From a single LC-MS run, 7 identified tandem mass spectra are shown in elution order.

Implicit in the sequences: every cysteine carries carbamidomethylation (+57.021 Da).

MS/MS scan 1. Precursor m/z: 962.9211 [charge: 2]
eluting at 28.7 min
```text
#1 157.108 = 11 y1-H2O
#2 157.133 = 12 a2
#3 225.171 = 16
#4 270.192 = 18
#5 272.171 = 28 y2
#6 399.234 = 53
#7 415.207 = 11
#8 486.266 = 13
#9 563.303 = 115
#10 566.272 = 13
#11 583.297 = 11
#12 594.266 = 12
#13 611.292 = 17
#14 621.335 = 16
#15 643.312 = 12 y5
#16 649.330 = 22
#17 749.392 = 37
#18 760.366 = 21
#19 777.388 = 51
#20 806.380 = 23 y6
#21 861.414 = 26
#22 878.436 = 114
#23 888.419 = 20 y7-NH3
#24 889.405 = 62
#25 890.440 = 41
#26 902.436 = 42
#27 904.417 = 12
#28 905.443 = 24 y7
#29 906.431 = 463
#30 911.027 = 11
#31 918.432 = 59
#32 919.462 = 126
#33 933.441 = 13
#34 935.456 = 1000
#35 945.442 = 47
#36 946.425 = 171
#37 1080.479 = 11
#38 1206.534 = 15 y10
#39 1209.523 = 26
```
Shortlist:
#1 AIQDSGM(+15.99)ADDVYQENPR	highly likely

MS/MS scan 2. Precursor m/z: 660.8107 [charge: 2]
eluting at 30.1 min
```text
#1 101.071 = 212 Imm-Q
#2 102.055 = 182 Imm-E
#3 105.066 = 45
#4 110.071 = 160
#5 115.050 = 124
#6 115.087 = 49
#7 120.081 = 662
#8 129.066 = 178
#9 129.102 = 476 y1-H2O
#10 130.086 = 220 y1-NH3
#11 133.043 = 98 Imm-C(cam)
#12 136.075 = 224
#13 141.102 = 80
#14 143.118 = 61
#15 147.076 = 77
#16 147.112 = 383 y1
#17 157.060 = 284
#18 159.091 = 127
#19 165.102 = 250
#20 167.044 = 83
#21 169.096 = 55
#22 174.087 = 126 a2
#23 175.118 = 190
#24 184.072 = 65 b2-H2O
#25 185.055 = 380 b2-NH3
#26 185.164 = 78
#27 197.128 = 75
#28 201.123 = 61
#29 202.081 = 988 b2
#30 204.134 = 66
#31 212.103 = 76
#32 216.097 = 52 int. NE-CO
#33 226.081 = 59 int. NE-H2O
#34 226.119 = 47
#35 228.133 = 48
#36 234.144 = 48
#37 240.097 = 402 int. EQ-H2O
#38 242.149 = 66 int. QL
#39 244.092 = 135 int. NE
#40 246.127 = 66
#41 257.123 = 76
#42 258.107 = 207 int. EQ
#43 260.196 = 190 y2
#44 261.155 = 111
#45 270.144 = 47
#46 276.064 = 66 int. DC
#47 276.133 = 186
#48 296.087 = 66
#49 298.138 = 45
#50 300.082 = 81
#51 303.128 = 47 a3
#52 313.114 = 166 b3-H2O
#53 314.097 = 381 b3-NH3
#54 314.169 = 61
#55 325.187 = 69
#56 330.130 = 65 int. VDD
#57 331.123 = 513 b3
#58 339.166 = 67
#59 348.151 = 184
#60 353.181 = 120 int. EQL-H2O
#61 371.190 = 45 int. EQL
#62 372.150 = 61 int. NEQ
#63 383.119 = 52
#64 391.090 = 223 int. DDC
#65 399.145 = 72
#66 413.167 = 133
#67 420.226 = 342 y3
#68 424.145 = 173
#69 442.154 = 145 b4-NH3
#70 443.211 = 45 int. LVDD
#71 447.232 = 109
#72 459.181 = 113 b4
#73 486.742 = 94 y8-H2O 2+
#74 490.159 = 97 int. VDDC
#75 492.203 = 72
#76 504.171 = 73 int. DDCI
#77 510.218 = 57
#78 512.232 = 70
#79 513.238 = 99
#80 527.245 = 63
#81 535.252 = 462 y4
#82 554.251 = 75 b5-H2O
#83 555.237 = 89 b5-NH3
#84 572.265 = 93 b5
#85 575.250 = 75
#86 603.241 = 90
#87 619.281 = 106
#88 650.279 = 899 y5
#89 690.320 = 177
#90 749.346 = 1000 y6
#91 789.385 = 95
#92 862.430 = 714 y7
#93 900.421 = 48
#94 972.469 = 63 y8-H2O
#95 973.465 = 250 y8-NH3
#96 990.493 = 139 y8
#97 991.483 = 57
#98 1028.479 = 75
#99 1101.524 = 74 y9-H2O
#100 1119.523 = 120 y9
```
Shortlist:
#1 SNEQLVDDCIK	almost certain

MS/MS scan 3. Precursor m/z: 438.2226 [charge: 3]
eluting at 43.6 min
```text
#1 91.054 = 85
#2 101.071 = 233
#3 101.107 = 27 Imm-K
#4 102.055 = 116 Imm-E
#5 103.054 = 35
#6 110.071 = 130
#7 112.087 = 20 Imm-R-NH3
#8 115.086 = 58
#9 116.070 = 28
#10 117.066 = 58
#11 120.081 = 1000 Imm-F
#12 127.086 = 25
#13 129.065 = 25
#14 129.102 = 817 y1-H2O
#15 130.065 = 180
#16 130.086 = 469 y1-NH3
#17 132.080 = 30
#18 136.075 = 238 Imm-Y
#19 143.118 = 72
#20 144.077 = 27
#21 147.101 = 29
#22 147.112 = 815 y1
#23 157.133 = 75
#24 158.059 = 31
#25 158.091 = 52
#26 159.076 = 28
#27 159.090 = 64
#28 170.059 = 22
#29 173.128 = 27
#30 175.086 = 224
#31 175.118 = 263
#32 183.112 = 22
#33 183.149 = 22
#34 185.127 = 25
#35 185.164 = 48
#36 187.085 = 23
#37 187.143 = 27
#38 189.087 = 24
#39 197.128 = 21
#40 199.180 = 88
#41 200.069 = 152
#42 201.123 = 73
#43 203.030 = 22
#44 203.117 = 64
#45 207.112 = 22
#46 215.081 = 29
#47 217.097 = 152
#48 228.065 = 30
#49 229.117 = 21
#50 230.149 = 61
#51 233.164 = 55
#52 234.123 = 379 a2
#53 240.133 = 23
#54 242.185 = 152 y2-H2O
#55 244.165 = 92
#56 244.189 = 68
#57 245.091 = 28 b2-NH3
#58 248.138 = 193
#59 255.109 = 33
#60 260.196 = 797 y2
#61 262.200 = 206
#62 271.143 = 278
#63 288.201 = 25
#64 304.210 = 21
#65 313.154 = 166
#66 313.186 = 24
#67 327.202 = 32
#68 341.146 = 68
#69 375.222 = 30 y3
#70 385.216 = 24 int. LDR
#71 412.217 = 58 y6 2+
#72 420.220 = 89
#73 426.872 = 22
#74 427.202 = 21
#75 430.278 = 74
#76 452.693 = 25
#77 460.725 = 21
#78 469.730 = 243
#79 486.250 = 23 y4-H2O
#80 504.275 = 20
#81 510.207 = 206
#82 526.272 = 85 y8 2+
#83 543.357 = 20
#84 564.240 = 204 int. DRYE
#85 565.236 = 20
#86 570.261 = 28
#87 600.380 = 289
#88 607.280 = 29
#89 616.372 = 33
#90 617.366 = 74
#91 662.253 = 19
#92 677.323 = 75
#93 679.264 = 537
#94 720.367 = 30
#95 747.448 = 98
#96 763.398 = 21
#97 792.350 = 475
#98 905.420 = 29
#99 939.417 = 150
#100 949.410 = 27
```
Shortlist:
#1 NFLDRYEDLK	almost certain

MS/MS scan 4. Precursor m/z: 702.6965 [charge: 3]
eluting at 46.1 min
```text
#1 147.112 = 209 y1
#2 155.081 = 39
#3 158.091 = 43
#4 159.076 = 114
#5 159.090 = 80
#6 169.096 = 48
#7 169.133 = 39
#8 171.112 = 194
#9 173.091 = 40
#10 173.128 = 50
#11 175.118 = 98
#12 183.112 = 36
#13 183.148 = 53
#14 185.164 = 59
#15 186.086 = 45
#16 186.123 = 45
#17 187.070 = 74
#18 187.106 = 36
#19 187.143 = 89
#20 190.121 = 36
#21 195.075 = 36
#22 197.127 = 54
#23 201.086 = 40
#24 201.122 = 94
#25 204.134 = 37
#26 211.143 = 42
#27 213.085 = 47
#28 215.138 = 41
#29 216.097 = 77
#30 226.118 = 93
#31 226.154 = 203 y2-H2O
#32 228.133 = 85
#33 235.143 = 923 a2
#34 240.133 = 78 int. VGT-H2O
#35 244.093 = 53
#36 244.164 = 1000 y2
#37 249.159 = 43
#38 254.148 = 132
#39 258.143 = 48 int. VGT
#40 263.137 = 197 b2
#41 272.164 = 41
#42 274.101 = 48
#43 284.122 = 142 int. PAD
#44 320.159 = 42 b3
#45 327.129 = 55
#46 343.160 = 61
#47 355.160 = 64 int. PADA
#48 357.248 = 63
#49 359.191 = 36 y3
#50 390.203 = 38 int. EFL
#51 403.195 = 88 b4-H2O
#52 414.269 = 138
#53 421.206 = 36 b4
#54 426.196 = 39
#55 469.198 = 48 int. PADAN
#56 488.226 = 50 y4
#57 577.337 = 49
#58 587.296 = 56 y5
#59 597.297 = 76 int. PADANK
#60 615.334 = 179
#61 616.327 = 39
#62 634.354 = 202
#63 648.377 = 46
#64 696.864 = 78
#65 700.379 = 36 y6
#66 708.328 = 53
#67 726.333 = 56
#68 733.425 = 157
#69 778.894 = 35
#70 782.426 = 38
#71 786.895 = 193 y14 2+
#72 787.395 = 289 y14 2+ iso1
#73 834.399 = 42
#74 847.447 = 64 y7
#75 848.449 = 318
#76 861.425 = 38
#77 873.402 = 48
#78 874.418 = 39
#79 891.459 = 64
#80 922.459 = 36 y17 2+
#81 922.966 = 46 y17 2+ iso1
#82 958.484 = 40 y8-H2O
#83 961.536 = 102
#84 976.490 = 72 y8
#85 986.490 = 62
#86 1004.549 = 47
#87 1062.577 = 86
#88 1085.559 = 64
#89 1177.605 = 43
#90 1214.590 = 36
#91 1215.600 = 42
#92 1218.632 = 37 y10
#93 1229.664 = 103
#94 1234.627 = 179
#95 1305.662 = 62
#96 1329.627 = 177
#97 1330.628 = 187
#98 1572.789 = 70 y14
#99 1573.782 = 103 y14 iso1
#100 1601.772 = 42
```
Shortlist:
#1 YVGTIPADANKEFLVEDPK	almost certain

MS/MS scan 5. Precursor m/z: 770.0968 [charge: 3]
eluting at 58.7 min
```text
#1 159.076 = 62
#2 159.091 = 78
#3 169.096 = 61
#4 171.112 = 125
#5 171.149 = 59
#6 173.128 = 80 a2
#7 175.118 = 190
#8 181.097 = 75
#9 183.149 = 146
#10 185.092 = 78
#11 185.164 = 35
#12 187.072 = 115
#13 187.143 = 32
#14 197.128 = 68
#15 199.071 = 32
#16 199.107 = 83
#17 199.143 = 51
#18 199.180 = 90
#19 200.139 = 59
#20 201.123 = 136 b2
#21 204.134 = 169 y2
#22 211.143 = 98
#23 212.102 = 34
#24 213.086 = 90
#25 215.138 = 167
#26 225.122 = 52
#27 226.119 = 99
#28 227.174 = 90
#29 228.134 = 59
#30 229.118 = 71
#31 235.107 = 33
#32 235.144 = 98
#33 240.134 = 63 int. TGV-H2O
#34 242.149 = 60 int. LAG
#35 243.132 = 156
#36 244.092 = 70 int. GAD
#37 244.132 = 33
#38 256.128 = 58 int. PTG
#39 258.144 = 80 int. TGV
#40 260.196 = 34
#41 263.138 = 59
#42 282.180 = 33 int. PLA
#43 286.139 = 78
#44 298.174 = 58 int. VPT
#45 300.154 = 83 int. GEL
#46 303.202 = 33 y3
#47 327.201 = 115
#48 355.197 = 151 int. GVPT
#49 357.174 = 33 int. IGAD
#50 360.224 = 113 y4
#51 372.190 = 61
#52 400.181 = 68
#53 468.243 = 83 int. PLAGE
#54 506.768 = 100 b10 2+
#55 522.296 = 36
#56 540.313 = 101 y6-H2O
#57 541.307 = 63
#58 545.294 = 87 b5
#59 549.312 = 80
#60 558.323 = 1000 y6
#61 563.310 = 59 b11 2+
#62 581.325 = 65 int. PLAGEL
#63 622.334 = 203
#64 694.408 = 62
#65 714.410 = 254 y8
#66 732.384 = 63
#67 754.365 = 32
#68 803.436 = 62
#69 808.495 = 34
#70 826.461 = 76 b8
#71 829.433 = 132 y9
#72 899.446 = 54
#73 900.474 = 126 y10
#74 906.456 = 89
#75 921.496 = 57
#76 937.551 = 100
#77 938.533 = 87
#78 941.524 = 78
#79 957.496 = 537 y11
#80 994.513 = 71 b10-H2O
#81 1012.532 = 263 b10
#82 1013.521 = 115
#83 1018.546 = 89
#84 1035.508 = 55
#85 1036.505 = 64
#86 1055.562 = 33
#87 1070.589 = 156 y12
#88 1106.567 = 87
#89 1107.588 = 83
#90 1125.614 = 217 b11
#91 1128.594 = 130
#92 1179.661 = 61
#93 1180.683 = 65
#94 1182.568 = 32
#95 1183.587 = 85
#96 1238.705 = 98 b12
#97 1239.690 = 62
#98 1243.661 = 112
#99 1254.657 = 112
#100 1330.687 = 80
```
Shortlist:
#1 ISKDTPLAGELLIGADGVPTGVGK	almost certain

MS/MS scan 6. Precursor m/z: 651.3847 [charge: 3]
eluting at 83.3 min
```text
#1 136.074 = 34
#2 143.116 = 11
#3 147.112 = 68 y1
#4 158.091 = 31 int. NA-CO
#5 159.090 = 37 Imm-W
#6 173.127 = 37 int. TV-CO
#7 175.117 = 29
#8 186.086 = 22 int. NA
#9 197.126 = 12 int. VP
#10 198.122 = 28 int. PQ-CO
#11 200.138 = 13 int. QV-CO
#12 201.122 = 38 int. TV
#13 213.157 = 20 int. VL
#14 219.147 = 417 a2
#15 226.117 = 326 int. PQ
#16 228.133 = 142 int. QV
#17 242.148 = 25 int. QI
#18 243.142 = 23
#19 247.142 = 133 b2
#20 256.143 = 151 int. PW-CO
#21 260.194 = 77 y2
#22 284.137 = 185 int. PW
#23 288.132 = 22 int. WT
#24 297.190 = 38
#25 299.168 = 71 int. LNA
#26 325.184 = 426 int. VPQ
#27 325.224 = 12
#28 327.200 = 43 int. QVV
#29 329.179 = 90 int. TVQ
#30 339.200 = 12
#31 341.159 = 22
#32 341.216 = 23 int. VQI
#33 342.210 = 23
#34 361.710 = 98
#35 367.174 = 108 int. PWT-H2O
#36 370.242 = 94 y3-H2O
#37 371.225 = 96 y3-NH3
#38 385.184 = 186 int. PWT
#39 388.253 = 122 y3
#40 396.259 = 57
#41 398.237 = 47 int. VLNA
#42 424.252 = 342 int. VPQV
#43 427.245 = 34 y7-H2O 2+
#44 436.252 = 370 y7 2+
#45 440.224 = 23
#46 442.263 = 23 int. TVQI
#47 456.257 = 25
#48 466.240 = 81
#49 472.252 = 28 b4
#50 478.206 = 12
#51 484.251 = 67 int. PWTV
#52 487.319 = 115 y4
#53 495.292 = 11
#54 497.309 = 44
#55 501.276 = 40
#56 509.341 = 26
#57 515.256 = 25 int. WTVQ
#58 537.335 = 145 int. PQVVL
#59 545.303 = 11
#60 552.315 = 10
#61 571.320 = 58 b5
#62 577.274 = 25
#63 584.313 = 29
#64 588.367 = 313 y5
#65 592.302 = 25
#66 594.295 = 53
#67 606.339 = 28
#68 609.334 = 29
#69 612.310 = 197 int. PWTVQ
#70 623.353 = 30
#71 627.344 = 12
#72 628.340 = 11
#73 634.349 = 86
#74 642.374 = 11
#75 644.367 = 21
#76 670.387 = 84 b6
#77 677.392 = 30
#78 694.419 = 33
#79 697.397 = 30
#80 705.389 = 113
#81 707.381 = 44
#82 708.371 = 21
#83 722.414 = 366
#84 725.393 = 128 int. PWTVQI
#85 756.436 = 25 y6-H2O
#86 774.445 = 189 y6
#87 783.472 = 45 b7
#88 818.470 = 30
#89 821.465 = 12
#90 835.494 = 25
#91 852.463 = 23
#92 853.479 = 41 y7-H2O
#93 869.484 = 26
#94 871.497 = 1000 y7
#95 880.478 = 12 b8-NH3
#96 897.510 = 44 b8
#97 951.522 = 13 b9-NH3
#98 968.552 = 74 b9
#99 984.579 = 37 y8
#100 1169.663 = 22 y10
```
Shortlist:
#1 FVPQVVLNALPWTVQIK	almost certain

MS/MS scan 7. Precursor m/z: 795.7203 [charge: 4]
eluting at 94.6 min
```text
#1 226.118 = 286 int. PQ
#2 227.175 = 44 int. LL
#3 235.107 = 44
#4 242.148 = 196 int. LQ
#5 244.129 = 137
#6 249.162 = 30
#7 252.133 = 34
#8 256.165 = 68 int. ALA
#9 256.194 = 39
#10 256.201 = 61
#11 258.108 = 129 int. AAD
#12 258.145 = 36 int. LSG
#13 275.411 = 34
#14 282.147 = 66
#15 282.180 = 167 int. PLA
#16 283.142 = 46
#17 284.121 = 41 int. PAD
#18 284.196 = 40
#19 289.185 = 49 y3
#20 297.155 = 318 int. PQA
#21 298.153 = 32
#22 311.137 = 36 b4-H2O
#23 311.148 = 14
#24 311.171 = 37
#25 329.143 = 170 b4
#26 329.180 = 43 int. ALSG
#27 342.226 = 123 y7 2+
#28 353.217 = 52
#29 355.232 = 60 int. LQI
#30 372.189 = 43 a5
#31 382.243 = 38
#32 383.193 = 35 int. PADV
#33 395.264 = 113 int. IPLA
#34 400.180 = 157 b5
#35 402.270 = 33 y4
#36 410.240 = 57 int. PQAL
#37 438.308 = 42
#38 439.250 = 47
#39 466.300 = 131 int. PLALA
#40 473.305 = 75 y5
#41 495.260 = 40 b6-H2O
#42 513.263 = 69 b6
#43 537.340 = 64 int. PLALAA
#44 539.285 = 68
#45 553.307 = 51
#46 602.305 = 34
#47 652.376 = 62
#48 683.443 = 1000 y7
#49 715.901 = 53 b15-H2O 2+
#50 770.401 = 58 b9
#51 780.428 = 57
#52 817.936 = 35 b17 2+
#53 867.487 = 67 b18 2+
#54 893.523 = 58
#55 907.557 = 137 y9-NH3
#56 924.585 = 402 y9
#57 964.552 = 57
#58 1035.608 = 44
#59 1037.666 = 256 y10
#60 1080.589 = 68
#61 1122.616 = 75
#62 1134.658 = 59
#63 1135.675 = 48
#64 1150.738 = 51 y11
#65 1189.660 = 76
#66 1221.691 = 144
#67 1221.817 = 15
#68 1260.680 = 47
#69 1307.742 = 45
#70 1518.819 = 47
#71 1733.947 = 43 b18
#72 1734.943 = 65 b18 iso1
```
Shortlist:
#1 AAADALSGLALQIRPADVPQALLQIPLALAAK	highly likely

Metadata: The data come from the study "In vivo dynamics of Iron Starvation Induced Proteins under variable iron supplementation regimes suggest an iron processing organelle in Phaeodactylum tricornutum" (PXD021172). The sample was taken from Phaeodactylum tricornutum. Experimental condition: material: cells. Digestion: trypsin. Run on Q Exactive Plus.